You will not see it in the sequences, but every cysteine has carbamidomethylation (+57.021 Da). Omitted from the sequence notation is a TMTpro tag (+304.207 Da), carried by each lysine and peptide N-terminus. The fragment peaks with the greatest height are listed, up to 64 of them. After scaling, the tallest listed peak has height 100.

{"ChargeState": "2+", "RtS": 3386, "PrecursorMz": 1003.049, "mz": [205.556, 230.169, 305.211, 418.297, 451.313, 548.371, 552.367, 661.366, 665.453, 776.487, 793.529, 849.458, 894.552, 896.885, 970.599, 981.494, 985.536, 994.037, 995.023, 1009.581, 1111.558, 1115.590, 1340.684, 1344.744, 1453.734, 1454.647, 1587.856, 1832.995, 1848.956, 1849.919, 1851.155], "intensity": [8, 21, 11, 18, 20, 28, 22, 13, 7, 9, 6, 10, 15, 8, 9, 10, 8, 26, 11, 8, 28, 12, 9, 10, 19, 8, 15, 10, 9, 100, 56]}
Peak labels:
cleaved tag 305.211
b1 418.297
y1 451.313
y2 552.367
y3 665.453
y4-NH3 776.487
b5 849.458
y5 894.552
precursor-H2O++ 994.037
y6 1009.581
b7 1111.558
b9 1340.684
y9 1344.744
b10 1453.734
Likeliest peptide: LNESTFDTQITK, almost certain
Modified residues: only the fixed ones | Molecular formula: C76[13C]14H147N17[15N]4O29 | Matched intensity: 39% | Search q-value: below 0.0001 | Source protein: DNA-dependent protein kinase catalytic subunit (PRKDC, P78527) | Protein positions: 1858-1869 | Observed mass: 2004.083 Da

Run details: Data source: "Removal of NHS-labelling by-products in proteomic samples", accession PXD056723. Species listed for the study: Homo sapiens and Bos taurus. Recorded for this sample: strain: Expi293; material: cell line tryptic peptides; treatment: Tris quench. The enzyme used for digestion was trypsin. The spectra come from Orbitrap Ascend, and fragmentation was by HCD.